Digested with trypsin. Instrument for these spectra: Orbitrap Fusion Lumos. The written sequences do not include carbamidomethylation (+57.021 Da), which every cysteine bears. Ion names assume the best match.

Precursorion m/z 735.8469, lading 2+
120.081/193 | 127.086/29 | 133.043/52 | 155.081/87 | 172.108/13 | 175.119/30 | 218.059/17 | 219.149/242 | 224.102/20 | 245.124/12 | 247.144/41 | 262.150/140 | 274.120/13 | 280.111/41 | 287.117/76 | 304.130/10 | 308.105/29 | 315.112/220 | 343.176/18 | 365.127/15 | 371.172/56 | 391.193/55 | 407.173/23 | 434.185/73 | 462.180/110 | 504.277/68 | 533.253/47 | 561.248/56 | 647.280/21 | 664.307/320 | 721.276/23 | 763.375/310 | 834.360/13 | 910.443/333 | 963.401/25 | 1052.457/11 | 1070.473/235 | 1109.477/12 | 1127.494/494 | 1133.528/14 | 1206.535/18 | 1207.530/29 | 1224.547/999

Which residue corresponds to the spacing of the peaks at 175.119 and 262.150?
It works out to 87.031, which fits serine (S) (residue mass 87.032).

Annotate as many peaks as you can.
ion	m/z
y1 +R	175.119
y2 +S	262.150
y3 +E	391.193
y4 +L	504.277
y5 +C	664.307
y6 +V	763.375
y7 +F	910.443
y8 +C	1070.473
y9 +G	1127.494
y10 +P	1224.547
b2 +FV	247.144
b5 +PGC	561.248
y2-NH3	245.124
y5-NH3	647.280
y8-H2O	1052.457
y9-H2O	1109.477
y10-H2O	1206.535
y10-NH3	1207.530
a2	219.149
a5	533.253
PG-CO internal	127.086
PG internal	155.081
GC internal	218.059
CL internal	274.120
CF-CO internal	280.111
CF internal	308.105
PGC internal	315.112
GCF internal	365.127
CFV internal	407.173
PGCF internal	462.180
PGCFVC internal	721.276
immonium F	120.081
immonium C(cam)	133.043

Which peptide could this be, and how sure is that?
  FVPGCFVCLESR [99%]

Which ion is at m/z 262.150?
That's y2 at m/z 262.150, in other words the last 2 residues (SR), charge 1+.

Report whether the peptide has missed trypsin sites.
Count: 0.

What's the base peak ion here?
The ion observed at m/z 1224.547 is y10. It represents the last 10 residues (PGCFVCLESR), charge 1+.

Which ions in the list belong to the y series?
y1, y2, y3, y4, y5, y6, y7, y8, y9 and y10.